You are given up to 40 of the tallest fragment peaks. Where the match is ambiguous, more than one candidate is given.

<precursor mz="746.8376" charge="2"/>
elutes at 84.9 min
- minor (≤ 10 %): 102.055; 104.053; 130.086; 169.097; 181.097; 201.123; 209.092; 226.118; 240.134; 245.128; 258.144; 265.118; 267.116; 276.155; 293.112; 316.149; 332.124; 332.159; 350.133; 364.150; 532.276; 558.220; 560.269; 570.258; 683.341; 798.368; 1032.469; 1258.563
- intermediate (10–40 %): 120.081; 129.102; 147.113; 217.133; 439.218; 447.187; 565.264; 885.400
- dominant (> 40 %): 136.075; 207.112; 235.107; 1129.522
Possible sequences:
- AYEPFSDLMYEK	very high, 99%
PTMs: none; Elemental formula: C69H97N13O22S; Explained intensity: 92%; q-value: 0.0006; From protein: glutamate dehydrogenase [NAD(P)(+)] (bma-gdh-1.1, A0A0K0JSW1); Measured neutral mass: 1491.661 Da
Fragment annotation: y1 = 147.113 | y2 = 276.155 | y3 = 439.218 | y4 = 570.258 | y5 = 683.341 | y6 = 798.368 | y7 = 885.400 | y8 = 1032.469 | y9 = 1129.522 | y9²⁺ = 565.264 | y10 = 1258.563 | b2 = 235.107 | b3 = 364.150 | y1-H2O = 129.102 | y1-NH3 = 130.086 | y2-H2O = 258.144 | a2 = 207.112 | int(PF-CO) = 217.133 | int(PF) = 245.128 | int(YE-CO) = 265.118 | int(YE) = 293.112 | int(SDL) = 316.149 | int(FSD-H2O) = 332.124 | int(PFS) = 332.159 | int(FSD) = 350.133 | int(PFSD) = 447.187 | int(PFSDL) = 560.269 | immonium E = 102.055 | immonium M = 104.053 | immonium F = 120.081 | immonium Y = 136.075

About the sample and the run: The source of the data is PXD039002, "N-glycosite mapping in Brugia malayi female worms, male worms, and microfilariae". Sampled organism(s): Brugia malayi. Sample conditions: material: microfilariae; time: microfilariae; treatment: PNGase F deglycosylation in 18O water; extract: total tryptic peptides (no enrichment). Digest: trypsin. Setup: Q Exactive, HCD.